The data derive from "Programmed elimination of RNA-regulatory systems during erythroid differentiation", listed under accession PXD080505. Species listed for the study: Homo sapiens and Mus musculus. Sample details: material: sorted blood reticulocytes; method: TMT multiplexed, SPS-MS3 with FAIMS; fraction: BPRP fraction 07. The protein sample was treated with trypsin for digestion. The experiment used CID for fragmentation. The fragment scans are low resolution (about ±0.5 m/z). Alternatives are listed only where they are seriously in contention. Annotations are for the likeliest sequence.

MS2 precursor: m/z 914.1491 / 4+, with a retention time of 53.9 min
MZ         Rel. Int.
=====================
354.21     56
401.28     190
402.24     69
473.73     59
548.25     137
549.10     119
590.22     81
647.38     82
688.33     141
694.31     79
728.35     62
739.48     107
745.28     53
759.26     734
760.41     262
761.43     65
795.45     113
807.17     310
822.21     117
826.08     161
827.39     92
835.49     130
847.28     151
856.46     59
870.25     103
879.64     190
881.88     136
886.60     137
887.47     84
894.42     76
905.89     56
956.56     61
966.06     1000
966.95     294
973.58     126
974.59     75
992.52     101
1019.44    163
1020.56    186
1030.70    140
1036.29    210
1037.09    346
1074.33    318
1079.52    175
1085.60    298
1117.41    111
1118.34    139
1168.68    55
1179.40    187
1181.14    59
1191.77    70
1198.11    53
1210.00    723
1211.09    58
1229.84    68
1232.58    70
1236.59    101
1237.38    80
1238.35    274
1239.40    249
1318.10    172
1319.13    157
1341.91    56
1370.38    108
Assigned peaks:
* 401.28 = y3 +PER
* 548.25 = y4 +F
* 647.38 = y5 +V
* 973.58 = y9
* 992.52 = y19^2+
* 1074.33 = y20^2+ +Y
* 1117.41 = y21^2+ +S
* 1210.00 = y23^2+ +PS
* 1238.35 = y24^2+ +G
* 1318.10 = y25^2+ +C(cam)
* 688.33 = b4
* 759.26 = b5 +A
* 856.46 = b6 +P
* 1019.44 = b7 +Y
* 1179.40 = b8 +C(cam)
* 1236.59 = b9 +G
* 1168.68 = b19^2+
* 1232.58 = b21^2+ +GA
* 745.28 = y6-NH3
* 402.24 = y3 13C
* 760.41 = b5 13C
* 974.59 = y9 13C
Candidate sequences:
#1 (tmt)-LDTEAPYC(cam)GPSSYNQGQESGAGC(cam)GPGDVFPER and a sodium ion in place of a proton (+21.982 Da), position not fixed by the fragments - 40%
Precursor neutral mass: 3652.567 Da